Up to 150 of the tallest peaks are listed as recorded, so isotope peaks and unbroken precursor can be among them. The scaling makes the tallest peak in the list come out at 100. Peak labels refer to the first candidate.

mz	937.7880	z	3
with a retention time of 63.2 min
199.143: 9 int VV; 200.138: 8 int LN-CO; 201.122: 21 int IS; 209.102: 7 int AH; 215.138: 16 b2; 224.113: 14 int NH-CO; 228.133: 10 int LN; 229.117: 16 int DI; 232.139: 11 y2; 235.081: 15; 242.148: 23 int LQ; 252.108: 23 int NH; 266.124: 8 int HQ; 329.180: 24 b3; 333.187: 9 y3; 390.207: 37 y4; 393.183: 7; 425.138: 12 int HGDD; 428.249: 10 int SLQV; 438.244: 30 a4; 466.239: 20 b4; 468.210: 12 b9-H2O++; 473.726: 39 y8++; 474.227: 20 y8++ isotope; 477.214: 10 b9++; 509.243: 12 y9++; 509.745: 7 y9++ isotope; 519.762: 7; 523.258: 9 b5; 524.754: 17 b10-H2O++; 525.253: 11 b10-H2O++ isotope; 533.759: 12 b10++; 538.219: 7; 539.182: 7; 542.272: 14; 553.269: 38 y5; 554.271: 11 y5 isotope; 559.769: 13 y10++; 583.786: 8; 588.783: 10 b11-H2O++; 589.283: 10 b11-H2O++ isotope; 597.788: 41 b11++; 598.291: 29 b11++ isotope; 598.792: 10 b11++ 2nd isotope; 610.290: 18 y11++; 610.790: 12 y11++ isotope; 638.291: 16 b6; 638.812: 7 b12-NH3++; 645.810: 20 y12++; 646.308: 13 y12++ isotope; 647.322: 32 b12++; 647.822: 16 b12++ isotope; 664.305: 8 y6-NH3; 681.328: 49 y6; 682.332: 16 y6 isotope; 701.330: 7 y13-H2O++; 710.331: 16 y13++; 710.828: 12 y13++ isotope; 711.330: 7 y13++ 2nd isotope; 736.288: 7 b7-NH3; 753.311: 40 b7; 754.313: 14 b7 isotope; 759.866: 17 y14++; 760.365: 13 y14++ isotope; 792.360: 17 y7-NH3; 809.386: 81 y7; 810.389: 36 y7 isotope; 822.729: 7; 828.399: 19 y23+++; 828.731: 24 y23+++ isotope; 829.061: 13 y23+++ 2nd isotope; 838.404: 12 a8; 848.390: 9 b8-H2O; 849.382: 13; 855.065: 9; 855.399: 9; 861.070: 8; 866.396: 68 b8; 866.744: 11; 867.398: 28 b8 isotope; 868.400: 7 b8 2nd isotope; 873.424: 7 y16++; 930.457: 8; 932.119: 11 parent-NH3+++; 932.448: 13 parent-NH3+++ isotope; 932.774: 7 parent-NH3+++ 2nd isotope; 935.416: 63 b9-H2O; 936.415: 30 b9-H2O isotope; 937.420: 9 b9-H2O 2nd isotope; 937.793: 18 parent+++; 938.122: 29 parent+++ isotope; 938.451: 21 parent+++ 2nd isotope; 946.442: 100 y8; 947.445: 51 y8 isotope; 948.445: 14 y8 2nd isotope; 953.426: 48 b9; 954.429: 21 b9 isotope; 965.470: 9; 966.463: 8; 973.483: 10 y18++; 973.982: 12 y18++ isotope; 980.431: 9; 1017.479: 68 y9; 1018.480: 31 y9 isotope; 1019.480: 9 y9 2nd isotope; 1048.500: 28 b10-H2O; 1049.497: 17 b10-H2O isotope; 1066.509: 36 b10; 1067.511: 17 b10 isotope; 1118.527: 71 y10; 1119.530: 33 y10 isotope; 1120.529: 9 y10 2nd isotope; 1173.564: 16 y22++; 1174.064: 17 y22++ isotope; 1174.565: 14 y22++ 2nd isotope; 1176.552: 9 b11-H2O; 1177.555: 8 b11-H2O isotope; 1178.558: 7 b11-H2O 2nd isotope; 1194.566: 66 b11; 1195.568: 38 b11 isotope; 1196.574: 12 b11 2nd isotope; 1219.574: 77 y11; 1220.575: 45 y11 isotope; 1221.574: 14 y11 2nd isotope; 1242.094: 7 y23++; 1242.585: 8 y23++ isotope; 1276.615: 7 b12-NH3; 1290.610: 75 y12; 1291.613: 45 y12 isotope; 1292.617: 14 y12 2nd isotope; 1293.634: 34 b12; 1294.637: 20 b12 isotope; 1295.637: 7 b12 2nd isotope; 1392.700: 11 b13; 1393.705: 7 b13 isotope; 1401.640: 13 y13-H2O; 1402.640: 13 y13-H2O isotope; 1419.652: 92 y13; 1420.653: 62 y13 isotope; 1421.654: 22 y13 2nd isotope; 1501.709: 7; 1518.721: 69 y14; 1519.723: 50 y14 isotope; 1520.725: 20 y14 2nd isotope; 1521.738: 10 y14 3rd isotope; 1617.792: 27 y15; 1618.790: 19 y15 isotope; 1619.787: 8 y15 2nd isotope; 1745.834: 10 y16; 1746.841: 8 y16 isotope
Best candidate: TLNHGDDISLQVVEATTAHQQYGTGR
Posterior probability: 99%
Modified residues: none
Calculated mass: 2810.3583 Da
Mass error: -5.8 ppm
Bond coverage: 23 of 25
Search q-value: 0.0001
Species: Nitrospira moscoviensis

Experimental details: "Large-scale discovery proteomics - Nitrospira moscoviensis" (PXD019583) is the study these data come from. The sample under study is from Nitrospira moscoviensis. Deep discovery proteomics of the nitrite-oxidizing bacterium Nitrospira moscoviensis grown on nitrite in a membrane bioreactor, to confirm expression of a genome-scale metabolic model. A soluble/whole-cell protein digest was split into 8 high pH reversed-phase fractions, and a membrane protein fraction was digested with five protease schemes; each was injected in duplicate. Experimental condition: run type: fraction series; strain: M-1; genome: NZ_CP011801.1; material: cells; medium: NOB mineral salts medium with nitrite; setting: membrane bioreactor, steady state; extract: soluble protein fraction, high pH reversed-phase fractionated; fraction: high pH fraction 4. Digestion protease: trypsin. What were the spectra measured on? Q Exactive.